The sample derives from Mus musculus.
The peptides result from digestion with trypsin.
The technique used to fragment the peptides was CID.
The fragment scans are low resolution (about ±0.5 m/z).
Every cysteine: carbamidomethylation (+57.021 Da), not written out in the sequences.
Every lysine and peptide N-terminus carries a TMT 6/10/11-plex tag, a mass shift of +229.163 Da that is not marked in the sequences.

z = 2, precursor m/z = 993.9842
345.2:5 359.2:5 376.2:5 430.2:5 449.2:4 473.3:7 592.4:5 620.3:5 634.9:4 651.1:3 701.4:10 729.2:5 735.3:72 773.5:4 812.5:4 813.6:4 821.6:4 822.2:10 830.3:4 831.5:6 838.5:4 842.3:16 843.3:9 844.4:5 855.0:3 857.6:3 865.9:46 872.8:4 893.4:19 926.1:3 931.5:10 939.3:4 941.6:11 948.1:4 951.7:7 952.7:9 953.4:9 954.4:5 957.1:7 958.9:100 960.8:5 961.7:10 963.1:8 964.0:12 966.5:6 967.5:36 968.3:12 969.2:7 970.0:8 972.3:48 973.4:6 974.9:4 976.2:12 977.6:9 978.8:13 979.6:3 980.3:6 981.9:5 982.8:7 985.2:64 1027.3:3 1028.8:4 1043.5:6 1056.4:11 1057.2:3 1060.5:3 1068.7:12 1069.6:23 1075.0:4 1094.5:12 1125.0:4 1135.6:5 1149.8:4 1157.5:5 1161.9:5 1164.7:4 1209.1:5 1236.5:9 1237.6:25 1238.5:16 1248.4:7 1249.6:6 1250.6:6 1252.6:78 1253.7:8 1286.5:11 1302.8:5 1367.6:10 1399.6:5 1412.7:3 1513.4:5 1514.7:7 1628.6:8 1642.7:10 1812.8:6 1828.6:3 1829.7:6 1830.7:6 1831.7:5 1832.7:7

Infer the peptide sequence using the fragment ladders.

The precursor's neutral mass is 1985.954 Da, given m/z 993.9842 and charge 2+.

y series read C-terminus first; origin at water plus a proton (19.018):
y? 345.2: +326.2 = maybe Y + Y
y? 701.4: +356.2 = residues not identified by this step
y? 830.3: +128.9 = E
y? 931.5: +101.2 = T
y? 1094.5: +163.0 = Y
y? 1252.6: +158.1 = a gap (could be A + S, or G + T, in either order)
y? 1367.6: +115.0 = D
y? 1514.7: +147.1 = F
y? 1628.6: +113.9 = N
How far from the last y ion to MH+? 358.4 = E with the terminal +229.16

b ladder from the N-terminus, baseline proton = 1.007:
b1 359.2: +358.2 = E with the terminal +229.16
b2 473.3: +114.1 = N
b3 620.3: +147.0 = F
b4 735.3: +115.0 = D
b5 822.2: +86.9 = S
b6 893.4: +71.2 = A
b7 1056.4: +163.0 = Y
b8 1157.5: +101.1 = T
b9 1286.5: +129.0 = E
b10 1399.6: +113.1 = L/I
b12 1642.7: +243.1 = a gap (could be D + Q, or E + N, or G + W, or R + S, in either order)
b14 1812.8: +170.1 = a gap (could be A + V, or G + L/I, in either order)
Gap between the last b ion and the whole peptide (MH+, less water): 156.2 = R

Sequence with mass gaps: ENFDSAYTEL<gap 243.1><gap 170.1>R. L is written for L/I.

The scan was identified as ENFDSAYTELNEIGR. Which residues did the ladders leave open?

The gap of 243.1 is NE, calculated 243.086.
The gap of 170.1 is IG, calculated 170.106.
Peptide mass: 1985.953 Da (calculated).

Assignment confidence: high, 99%
Annotation:
- 345.2: y3
- 359.2: b1
- 473.3: b2
- 592.4: a3
- 620.3: b3
- 701.4: y6
- 735.3: b4
- 822.2: b5
- 830.3: y7
- 893.4: b6
- 931.5: y8
- 985.2: prec-H2O^2
- 1056.4: b7
- 1057.2: b7 iso1
- 1094.5: y9
- 1157.5: b8
- 1252.6: y11
- 1253.7: y11 iso1
- 1286.5: b9
- 1367.6: y12
- 1399.6: b10
- 1514.7: y13
- 1628.6: y14
- 1642.7: b12
- 1812.8: b14